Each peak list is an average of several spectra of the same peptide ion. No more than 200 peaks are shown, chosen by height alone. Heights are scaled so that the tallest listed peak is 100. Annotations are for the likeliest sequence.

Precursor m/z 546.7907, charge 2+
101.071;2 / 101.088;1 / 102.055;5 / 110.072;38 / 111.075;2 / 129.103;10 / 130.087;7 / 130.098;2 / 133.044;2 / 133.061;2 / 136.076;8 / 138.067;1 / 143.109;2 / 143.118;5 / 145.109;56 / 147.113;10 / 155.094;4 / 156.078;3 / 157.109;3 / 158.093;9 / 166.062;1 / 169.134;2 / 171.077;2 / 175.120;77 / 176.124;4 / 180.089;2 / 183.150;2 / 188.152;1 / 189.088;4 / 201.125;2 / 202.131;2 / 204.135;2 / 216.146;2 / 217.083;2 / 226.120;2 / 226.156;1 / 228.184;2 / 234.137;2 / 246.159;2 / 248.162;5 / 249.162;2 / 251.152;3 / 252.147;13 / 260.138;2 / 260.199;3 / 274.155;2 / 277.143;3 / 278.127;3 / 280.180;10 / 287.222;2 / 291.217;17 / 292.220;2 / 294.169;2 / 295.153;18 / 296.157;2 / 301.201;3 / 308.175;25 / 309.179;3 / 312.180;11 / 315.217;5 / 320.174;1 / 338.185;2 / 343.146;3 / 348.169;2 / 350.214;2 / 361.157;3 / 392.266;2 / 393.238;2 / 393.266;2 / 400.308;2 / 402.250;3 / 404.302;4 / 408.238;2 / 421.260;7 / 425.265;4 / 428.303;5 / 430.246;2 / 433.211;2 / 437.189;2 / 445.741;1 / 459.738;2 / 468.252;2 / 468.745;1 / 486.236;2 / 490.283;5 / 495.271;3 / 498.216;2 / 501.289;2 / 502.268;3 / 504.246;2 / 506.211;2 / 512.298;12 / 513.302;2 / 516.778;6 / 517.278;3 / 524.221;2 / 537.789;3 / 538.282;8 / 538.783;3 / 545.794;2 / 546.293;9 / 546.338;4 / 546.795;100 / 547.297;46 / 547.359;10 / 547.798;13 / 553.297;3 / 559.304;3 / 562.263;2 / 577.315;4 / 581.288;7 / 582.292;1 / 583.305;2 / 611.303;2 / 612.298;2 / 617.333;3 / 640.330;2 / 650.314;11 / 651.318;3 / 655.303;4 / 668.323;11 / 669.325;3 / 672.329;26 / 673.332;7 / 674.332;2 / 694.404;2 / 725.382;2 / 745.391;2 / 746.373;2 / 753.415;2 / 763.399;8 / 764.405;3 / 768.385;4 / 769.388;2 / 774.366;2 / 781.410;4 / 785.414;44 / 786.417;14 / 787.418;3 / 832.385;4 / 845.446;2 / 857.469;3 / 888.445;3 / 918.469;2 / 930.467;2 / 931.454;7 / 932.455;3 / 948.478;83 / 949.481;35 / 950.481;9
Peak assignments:
ion	m/z
y1	175.12
y2	312.18
y3	425.27
y4	512.30
y5	672.33
y6	785.41
b1	308.18
b2	421.26
b3	581.29
b4	668.32
b5	781.41
b6	918.47
b6++	459.74
y1-H2O	157.11
y1-NH3	158.09
y2-H2O	294.17
y2-NH3	295.15
y3-NH3	408.24
y4-NH3	495.27
y5-NH3	655.30
y6-NH3	768.39
b4-H2O	650.31
b5-H2O	763.40
a1	280.18
a2	393.27
a3	553.30
a4	640.33
a5	753.42
parent-H2O++	537.79
parent-NH3++	538.28
parent++	546.80
internal SI	201.13
internal IH	251.15
internal SIH-H2O	320.17
internal SIH	338.19
internal LC[Carbamidomethyl]S-H2O	343.15
internal LC[Carbamidomethyl]S	361.16
internal C[Carbamidomethyl]SIH	498.22
Imm-H	110.07
Imm-C(cam)	133.04
Imm-Y	136.08
cleaved tag	145.11
Imm-H M+1	111.08
y1 M+1	176.12
y2-NH3 M+1	296.16
b1 M+1	309.18
y4 M+1	513.30
parent-NH3++ M+1	538.78
parent++ M+1	547.30
parent++ M+2	547.80
b3 M+1	582.29
b4-H2O M+1	651.32
b4 M+1	669.33
y5 M+1	673.33
y5 M+2	674.33
b5-H2O M+1	764.41
y6-NH3 M+1	769.39
y6 M+1	786.42
y6 M+2	787.42
Possible sequences:
  [iTRAQ4plex]-YLC[Carbamidomethyl]SIHR 0.99
Elemental formula: C45[13C]3H77N14[15N]O12S
Intensity explained: 62%
Order not shown by the fragments: none

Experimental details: Organism: Plasmodium falciparum. Fragmentation = HCD.